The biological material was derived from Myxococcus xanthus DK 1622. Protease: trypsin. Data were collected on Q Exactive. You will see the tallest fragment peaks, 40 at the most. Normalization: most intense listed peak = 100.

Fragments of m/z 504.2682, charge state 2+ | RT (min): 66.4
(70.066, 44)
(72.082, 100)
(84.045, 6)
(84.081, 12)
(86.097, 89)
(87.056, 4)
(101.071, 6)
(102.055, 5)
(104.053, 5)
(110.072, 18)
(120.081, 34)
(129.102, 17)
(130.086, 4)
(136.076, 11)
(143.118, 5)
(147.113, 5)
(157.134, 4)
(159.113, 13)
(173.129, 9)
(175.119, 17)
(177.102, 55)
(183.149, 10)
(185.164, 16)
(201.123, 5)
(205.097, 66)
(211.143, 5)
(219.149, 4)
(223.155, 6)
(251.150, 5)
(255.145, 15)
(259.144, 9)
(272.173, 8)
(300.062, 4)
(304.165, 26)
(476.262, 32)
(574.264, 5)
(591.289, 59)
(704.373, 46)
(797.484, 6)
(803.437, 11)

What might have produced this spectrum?
GFVLDGFPR - firm

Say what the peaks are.
70.066  immonium P
72.082  immonium V
86.097  immonium L/I
120.081  immonium F
175.119  y1
177.102  a2
205.097  b2
255.145  y2-NH3
272.173  y2
304.165  b3
476.262  y4
574.264  y5-NH3
591.289  y5
704.373  y6
803.437  y7

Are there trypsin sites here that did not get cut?
It has none.

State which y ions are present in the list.
y1, y2, y4, y5, y6 and y7.

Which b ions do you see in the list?
b2 and b3.